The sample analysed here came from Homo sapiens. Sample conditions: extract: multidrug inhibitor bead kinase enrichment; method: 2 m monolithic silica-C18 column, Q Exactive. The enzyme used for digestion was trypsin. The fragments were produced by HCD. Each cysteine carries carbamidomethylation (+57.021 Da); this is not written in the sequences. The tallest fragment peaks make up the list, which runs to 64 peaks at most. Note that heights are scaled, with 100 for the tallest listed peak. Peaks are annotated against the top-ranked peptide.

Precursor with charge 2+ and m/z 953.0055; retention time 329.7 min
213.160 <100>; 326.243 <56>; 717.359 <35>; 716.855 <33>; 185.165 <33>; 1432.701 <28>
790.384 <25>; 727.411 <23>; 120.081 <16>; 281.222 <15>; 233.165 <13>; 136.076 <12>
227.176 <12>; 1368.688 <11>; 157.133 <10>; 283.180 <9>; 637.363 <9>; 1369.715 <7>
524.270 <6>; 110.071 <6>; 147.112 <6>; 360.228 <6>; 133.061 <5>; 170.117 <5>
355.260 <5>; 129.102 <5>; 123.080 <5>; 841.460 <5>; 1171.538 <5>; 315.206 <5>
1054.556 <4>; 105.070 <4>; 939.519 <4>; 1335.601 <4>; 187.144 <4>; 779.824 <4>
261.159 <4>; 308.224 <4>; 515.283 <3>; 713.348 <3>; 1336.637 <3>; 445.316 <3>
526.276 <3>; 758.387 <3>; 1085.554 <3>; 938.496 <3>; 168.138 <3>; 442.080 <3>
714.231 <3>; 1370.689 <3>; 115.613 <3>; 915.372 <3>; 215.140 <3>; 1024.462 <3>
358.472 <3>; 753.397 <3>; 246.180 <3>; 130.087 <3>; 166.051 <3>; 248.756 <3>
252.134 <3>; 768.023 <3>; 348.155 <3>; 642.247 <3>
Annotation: 147.112 [y1]; 246.180 [y2]; 524.270 [y4]; 1085.554 [y9]; 1432.701 [y12]; 716.855 [y12^2+]; 790.384 [y13^2+]; 213.160 [b2]; 326.243 [b3]; 129.102 [y1-H2O]; 130.087 [y1-NH3]; 758.387 [y13-CH4SO^2+]; 185.165 [a2]; 227.176 [int. LI]; 233.165 [int. IF-CO]; 261.159 [int. IF]; 348.155 [int. PSY]; 120.081 [imm. F]; 136.076 [imm. Y]; 717.359 [y12^2+ isotope]
Top candidate: VLIFPSYM[Oxidation]TTVIDYVK [confident]
Modifications: oxidation on M8
Elemental formula: C91H141N17O25S
Precursor mass error: -2.1 ppm
Bonds covered: 7 of 15
Source protein: CDK5 and ABL1 enzyme substrate 1 (CABLES1, Q8TDN4)
Protein's organism: Homo sapiens
Neutral mass: 1903.996 Da